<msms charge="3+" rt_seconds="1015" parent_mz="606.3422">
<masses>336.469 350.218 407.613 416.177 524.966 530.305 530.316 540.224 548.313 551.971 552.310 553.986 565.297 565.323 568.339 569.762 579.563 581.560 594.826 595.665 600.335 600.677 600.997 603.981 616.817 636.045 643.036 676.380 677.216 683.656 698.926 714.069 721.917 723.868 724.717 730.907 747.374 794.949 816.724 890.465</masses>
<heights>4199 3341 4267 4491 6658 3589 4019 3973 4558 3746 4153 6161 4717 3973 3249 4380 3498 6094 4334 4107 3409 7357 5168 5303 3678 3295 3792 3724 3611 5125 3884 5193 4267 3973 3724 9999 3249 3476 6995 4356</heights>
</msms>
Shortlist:
1. DLKGKAKWDSWNKLK (0.90)
Monoisotopic mass: 1815.9996 Da
Precursor mass error: +2.9 ppm
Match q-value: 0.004
Species: Mus musculus
Peak labels: 890.47 (y7) | 730.91 (y12++) | 794.95 (y13++) | 530.31 (y13+++) | 565.30 (b10++) | 600.34 (p-H2O+++) | 600.68 (p-NH3+++)

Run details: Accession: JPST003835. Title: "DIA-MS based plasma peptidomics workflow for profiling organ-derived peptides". The sample originates from Mus musculus. No protease was used to prepare these peptides. Measurements were performed with timsTOF HT as the instrument.